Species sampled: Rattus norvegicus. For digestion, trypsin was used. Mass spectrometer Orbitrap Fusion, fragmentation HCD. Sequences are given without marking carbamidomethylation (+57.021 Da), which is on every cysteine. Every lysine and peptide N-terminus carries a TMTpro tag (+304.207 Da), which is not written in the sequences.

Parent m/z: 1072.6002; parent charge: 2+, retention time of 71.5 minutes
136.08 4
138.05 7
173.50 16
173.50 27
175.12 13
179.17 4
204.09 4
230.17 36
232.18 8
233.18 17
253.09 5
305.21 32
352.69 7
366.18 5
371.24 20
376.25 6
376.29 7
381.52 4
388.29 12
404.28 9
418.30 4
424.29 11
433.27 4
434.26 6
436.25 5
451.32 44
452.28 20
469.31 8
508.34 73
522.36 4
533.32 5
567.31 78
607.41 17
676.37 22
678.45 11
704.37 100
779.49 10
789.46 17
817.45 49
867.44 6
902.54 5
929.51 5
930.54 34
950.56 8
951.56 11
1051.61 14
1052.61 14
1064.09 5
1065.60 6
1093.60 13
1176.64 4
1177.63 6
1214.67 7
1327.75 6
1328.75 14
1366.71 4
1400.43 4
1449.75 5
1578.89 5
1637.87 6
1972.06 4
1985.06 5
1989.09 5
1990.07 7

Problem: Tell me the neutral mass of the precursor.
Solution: 2143.186 Da, from (m/z − 1.00728) × 2.

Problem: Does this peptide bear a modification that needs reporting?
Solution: No, nothing to report.

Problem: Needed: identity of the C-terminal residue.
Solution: Lysine, i.e. K.

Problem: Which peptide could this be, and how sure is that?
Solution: FDHILYTGNTAVGK - secure

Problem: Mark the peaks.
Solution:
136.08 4 imm Y
138.05 7 ?
173.50 16 ?
173.50 27 ?
175.12 13 ?
179.17 4 ?
204.09 4 ?
230.17 36 ?
232.18 8 ?
233.18 17 ?
253.09 5 internal DH
305.21 32 tag ion
352.69 7 ?
366.18 5 internal DHI
371.24 20 ?
376.25 6 ?
376.29 7 ?
381.52 4 ?
388.29 12 ?
404.28 9 ?
418.30 4 ?
424.29 11 a1
433.27 4 ?
434.26 6 ?
436.25 5 ?
451.32 44 y1
452.28 20 b1
469.31 8 ?
508.34 73 y2
522.36 4 ?
533.32 5 ?
567.31 78 b2
607.41 17 y3
676.37 22 a3
678.45 11 y4
704.37 100 b3
779.49 10 y5
789.46 17 y12^2
817.45 49 b4
867.44 6 ?
902.54 5 a5
929.51 5 ?
930.54 34 b5
950.56 8 y7
951.56 11 ?
1051.61 14 y8
1052.61 14 y8 M+1
1064.09 5 p-17^2
1065.60 6 a6
1093.60 13 b6
1176.64 4 b7-18
1177.63 6 b7-18 M+1
1214.67 7 y9
1327.75 6 y10
1328.75 14 ?
1366.71 4 ?
1400.43 4 ?
1449.75 5 ?
1578.89 5 ?
1637.87 6 ?
1972.06 4 ?
1985.06 5 ?
1989.09 5 ?
1990.07 7 ?

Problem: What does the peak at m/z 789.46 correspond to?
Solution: What appears at m/z 789.46 is y12^2, namely the last 12 residues (HILYTGNTAVGK), charge 2+.

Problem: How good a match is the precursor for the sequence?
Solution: Error -3.0 ppm vs. calculated m/z 1072.6034.